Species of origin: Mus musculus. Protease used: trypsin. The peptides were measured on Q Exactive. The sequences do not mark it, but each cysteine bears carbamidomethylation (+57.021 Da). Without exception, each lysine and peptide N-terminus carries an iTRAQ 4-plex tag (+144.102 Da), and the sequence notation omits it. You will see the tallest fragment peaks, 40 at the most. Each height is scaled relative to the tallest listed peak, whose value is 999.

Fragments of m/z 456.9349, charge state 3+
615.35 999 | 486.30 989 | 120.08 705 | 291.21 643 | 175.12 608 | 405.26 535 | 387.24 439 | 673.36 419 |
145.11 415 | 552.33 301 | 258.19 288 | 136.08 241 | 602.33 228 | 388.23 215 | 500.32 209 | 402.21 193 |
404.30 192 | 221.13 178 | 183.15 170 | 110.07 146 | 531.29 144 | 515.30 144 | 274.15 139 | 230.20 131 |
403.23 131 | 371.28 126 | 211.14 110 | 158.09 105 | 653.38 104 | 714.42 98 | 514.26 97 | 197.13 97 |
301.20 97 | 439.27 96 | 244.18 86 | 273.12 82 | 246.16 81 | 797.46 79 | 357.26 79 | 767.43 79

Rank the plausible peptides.
ELVPIAAQLDR
Certainty: 0.99

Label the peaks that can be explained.
y1 = 175.12; y3 = 403.23; y4 = 531.29; y5 = 602.33; y6 = 673.36; b1 = 274.15; b2 = 387.24; b3 = 486.30; y1-NH3 = 158.09; y2-NH3 = 273.12; y4-NH3 = 514.26; a1 = 246.16; intact tag = 145.11

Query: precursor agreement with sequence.
m/z (calc) = 456.9371; error = -4.8 ppm.

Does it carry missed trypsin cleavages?
None were missed.

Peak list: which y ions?
y1, y3, y4, y5 and y6.